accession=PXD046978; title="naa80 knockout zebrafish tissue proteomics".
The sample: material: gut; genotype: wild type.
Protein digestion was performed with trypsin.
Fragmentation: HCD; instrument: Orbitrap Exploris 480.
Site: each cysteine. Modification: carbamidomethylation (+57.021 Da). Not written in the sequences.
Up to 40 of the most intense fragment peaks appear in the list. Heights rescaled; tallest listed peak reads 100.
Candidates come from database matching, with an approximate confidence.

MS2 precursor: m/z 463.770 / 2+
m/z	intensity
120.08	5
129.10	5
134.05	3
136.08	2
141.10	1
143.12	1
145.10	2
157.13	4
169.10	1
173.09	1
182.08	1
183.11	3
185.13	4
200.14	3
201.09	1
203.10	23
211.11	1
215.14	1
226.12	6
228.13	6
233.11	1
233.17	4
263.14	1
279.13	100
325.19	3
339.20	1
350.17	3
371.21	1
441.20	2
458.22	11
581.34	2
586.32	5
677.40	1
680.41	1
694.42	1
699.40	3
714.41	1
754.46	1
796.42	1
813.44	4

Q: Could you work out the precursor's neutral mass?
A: The value is 925.525 Da, the product of (m/z − 1.00728) and 2.

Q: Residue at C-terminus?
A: Aspartate [D].

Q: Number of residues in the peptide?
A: 8 amino acid residues.

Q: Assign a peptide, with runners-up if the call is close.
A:
#1 INIKPQVD [secure]

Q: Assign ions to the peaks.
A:
134.05  y1
200.14  a2
211.11  b2-NH3
228.13  b2
233.11  y2
325.19  internal PQV
339.20  b6-NH3 2+
441.20  y4-NH3
458.22  y4
586.32  y5
677.40  b6-NH3
694.42  b6
699.40  y6
796.42  y7-NH3
813.44  y7